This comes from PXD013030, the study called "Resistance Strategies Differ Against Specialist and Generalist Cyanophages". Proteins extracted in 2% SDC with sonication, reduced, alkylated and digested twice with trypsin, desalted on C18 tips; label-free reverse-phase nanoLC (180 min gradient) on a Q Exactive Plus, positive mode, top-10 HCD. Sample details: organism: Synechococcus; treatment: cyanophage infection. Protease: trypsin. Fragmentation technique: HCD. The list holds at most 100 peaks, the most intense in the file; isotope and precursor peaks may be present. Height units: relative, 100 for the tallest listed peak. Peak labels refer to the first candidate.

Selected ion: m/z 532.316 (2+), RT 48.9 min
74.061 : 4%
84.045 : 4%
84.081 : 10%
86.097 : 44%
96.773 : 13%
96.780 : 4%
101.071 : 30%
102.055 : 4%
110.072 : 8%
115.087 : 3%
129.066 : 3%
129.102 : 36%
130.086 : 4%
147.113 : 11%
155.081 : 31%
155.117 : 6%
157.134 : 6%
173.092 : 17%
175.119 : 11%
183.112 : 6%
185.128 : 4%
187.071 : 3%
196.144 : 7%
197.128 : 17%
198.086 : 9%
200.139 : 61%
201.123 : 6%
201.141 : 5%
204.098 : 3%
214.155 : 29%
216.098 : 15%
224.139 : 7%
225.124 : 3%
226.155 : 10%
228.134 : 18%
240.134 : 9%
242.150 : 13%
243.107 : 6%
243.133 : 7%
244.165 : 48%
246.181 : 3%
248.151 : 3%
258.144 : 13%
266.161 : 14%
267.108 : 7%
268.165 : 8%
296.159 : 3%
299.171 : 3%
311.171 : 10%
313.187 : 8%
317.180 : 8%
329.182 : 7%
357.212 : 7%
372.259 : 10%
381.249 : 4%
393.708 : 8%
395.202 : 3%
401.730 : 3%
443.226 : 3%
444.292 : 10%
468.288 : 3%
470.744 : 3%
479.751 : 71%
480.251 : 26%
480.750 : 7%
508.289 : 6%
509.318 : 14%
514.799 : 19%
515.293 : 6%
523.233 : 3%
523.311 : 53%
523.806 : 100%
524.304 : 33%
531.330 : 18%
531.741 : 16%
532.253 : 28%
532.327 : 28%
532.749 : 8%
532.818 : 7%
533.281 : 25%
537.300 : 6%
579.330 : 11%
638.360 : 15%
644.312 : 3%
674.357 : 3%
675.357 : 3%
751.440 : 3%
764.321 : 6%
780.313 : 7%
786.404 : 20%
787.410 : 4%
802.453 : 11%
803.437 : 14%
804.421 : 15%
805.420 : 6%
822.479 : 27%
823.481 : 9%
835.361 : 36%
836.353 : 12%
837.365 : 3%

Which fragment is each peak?
147.113: y_1
244.165: y_2
372.259: y_3
509.318: y_4
638.360: y_5
751.440: y_6
822.479: y_7
468.288: y_8++
242.150: b_2
313.187: b_3
129.102: y_1-H2O
130.086: y_1-NH3
226.155: y_2-H2O
311.171: y_5-NH3++
224.139: b_2-H2O
225.124: b_2-NH3
296.159: b_3-NH3
537.300: b_5-H2O
674.357: b_6-H2O
802.453: b_7-H2O
803.437: b_7-NH3
401.730: b_7-H2O++
101.071: a_1
214.155: a_2
523.311: precursor-H2O++
523.806: precursor-NH3++
157.134: int(LA-CO)
185.128: int(LA)
243.133: int(LE)
266.161: int(HK)
267.108: int(EH)
395.202: int(EHK)
508.289: int(LEHK)
84.045: E-H2O immonium
84.081: K-NH3 immonium
86.097: L/I immonium
102.055: E immonium
110.072: H immonium
524.304: precursor-NH3++ isotope
823.481: y_7 isotope

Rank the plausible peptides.
QLALEHKPK
How sure: 0.99